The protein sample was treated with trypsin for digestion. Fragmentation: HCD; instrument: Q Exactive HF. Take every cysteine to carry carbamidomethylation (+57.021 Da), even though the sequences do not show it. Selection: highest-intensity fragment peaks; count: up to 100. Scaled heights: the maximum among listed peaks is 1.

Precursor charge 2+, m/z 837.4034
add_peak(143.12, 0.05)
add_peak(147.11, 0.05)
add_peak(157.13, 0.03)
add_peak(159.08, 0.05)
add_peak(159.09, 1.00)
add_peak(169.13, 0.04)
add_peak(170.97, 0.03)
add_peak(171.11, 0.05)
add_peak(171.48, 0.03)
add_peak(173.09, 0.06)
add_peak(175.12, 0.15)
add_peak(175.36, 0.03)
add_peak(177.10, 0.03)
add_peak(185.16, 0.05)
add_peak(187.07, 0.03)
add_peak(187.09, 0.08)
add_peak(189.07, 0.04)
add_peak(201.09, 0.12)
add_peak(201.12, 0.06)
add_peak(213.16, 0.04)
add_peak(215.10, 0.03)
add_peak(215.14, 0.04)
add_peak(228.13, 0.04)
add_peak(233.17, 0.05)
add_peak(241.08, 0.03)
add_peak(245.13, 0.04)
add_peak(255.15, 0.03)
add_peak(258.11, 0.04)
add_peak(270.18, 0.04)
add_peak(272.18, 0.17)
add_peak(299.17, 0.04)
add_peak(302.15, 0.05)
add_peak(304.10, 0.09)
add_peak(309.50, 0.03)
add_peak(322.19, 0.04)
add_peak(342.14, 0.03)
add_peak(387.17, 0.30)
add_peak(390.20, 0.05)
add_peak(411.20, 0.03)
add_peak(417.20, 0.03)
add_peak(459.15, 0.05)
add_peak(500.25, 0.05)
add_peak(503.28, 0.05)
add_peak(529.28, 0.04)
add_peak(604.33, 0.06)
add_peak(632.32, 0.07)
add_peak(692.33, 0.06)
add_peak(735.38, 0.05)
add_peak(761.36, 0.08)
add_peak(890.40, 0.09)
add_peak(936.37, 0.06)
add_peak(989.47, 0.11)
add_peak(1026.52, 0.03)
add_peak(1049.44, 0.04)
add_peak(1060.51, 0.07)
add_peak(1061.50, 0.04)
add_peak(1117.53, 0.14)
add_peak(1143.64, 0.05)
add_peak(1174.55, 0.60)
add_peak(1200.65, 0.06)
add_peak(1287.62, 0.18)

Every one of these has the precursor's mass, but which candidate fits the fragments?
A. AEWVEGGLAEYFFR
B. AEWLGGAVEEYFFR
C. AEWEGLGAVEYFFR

B = AEWLGGAVEEYFFR. Counting the matched b and y ions gives 7 for A, 13 for B and 7 for C.

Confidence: 0.99
Peak labels: LG-CO internal = 143.12 | imm(W) = 159.09 | LG internal = 171.11 | a2 = 173.09 | y1 = 175.12 | b2 = 201.09 | LGG internal = 228.13 | LGGA internal = 299.17 | y2 = 322.19 | b3 = 387.17 | b4 = 500.25 | y4 = 632.32 | y5 = 761.36 | y6 = 890.40 | y7 = 989.47 | y8 = 1060.51 | y9 = 1117.53 | y10 = 1174.55 | y11 = 1287.62